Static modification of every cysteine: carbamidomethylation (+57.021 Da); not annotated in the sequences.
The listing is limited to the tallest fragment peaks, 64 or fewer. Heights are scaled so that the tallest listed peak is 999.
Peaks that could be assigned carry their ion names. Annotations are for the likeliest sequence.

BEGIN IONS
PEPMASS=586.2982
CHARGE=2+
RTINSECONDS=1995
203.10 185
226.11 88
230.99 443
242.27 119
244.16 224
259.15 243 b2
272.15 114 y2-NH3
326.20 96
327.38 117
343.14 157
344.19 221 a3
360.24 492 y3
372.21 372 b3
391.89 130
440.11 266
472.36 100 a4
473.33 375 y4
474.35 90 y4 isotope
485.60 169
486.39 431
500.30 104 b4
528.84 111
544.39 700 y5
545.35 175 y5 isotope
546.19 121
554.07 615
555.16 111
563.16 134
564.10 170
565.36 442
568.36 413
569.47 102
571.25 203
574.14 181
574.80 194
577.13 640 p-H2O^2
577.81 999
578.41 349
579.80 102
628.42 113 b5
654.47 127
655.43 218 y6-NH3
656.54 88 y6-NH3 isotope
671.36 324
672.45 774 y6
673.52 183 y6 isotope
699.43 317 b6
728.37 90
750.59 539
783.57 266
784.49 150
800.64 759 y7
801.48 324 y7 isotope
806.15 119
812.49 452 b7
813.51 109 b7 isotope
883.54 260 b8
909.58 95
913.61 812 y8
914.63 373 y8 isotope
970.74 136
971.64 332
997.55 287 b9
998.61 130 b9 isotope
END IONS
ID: M(ox)E(-h2o)LQQAIANR [0.90]
Chemical formula: C48H82N16O16S
Theoretical neutral mass: 1170.5815 Da
Share of listed intensity explained: 50%
Protein match: Nitroreductase family protein (NWMN_0773, A0A0H3KBN0)
Location: 1-10
Observed mass: 1170.582 Da
Order taken from the database: M1-E2

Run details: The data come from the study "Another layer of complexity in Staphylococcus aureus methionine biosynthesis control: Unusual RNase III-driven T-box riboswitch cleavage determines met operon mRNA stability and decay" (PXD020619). The sample was prepared from Staphylococcus aureus subsp. aureus str. Newman. Recorded for this sample: strain: Newman; material: cells; medium: chemically defined medium without methionine; treatment: methionine addition after methionine deprivation; dose: 10 mM methionine; time: 60 min after methionine addition; method: Orbitrap Elite, label-free. Proteins were cut into peptides with trypsin. MS2 fragmentation method: CID. Fragment masses are of low resolution, good to about 0.5 m/z.